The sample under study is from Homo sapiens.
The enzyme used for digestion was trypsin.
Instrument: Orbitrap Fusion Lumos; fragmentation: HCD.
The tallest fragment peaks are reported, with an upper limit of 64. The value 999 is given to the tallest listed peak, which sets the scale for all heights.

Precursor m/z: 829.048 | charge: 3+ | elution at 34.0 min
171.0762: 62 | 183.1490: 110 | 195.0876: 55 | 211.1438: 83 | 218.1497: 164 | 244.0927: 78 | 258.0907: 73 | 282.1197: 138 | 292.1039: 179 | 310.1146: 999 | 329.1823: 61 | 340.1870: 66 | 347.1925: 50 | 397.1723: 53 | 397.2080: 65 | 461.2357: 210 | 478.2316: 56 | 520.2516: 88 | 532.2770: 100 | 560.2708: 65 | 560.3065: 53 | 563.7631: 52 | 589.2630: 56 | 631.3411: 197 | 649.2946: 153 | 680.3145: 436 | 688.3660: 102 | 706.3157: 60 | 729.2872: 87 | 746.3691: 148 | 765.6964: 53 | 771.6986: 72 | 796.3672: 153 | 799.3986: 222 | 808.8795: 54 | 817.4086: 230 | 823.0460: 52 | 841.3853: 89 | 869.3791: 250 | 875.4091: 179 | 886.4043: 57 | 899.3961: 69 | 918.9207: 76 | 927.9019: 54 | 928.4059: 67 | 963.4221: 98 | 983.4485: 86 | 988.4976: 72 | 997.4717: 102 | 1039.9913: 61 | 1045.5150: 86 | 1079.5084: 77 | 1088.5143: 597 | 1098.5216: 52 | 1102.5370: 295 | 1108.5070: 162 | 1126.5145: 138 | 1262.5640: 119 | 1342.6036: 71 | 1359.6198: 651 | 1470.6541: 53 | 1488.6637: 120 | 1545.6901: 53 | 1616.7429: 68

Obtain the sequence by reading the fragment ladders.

Precursor at m/z 829.048 and 3+, hence neutral mass 2484.122 Da.

Here is the y series, read from the C-terminus and starting from water plus a proton (19.018):
y2 218.1497: +199.1319 = a gap that could be A + K
y3 347.1925: +129.0428 = E
y4 461.2357: +114.0432 = N
y5 560.3065: +99.0708 = V
y6 631.3411: +71.0346 = A
y7 746.3691: +115.0280 = D
y8 875.4091: +129.0400 = E
y9 988.4976: +113.0885 = L/I
y10 1045.5150: +57.0174 = G
y11 1102.5370: +57.0220 = G
y12 1262.5640: +160.0270 = C(+57.02)
y13 1359.6198: +97.0558 = P
y14 1488.6637: +129.0439 = E
From: last y ion; to: whole peptide (MH+); difference: 996.47 = a stretch of undetermined residues

Series: b; read from: N-terminus; start: a proton (1.007):
b? 310.1146: +309.1073 = a stretch of undetermined residues
b? 520.2516: +210.1370 = a gap that could be L/I + P
b? 649.2946: +129.0430 = E
b? 706.3157: +57.0211 = G
b? 869.3791: +163.0634 = Y
b? 997.4717: +128.0926 = K
b? 1126.5145: +129.0428 = E

So far the sequence reads (309.1073 Da)(210.1370 Da)EGYKEPC[Carbamidomethyl]GGLEDAVNE(199.1319 Da), with masses in place of the unread parts. L is written for L/I.

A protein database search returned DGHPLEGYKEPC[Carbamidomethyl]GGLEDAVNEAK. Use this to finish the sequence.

The gap of 309.1073 is DGH, calculated 309.107.
The gap of 210.1370 is PL, calculated 210.137.
The gap of 199.1319 is AK, calculated 199.132.
Its calculated mass is 2484.123 Da, and the precursor gives 2484.122.

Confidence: 99%
Labelled peaks: 183.1490 (int. PL-28); 195.0876 (int. GH); 211.1438 (int. PL); 218.1497 (y2); 244.0927 (int. NE); 258.0907 (int. PC[Carbamidomethyl]); 282.1197 (a3); 292.1039 (b3-18); 310.1146 (b3); 329.1823 (y3-18); 340.1870 (int. PLE); 347.1925 (y3); 397.2080 (int. PLEG); 461.2357 (y4); 478.2316 (int. EGYK); 520.2516 (b5); 560.2708 (int. PLEGY); 560.3065 (y5); 563.7631 (b10^2); 631.3411 (y6); 649.2946 (b6); 680.3145 (y13^2); 688.3660 (int. PLEGYK); 706.3157 (b7); 746.3691 (y7); 771.6986 (y21^3); 808.8795 (y15^2); 823.0460 (precursor-18^3); 841.3853 (a8); 869.3791 (b8); 875.4091 (y8); 918.9207 (y17^2); 927.9019 (b17^2); 928.4059 (b17^2 isotope); 963.4221 (b18^2); 983.4485 (y18^2); 988.4976 (y9); 997.4717 (b9); 1039.9913 (y19^2); 1045.5150 (y10); 1079.5084 (y20-18^2); 1088.5143 (y20^2); 1098.5216 (a10); 1102.5370 (y11); 1108.5070 (b10-18); 1126.5145 (b10); 1262.5640 (y12); 1342.6036 (y13-17); 1359.6198 (y13); 1470.6541 (y14-18); 1488.6637 (y14)